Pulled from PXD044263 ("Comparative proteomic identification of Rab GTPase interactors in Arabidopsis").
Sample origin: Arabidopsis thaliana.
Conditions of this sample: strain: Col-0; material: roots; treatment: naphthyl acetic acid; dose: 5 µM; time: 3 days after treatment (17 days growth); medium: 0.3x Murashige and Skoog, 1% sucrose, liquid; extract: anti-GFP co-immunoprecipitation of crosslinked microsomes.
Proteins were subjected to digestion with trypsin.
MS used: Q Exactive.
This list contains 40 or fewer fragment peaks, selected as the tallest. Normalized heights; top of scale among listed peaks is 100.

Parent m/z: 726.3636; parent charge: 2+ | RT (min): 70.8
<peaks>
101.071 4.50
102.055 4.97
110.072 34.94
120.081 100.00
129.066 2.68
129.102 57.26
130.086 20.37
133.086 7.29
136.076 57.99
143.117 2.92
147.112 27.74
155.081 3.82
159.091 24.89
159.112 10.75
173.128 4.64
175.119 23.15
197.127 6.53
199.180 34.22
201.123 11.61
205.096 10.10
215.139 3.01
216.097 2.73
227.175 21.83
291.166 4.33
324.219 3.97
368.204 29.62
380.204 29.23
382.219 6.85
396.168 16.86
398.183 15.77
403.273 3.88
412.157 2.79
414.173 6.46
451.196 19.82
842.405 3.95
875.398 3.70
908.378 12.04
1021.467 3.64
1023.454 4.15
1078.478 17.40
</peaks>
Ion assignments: 147.112 is y1, 291.166 is y3, 451.196 is y4, 908.378 is y8, 1021.467 is y9, 1078.478 is y10, 227.175 is b2, 129.102 is y1-H2O, 130.086 is y1-NH3, 199.180 is a2, 101.071 is imm. Q, 120.081 is imm. F
Best hit: LLFGLDQDVC[Carbamidomethyl]SGK, 99%
Formula: C63H102N16O21S
Mass error: +0.0 ppm
Matched intensity: 49%
Cleavages seen: 7 of 12
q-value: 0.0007
Residues the ladder does not order: D6-V9, S11-G12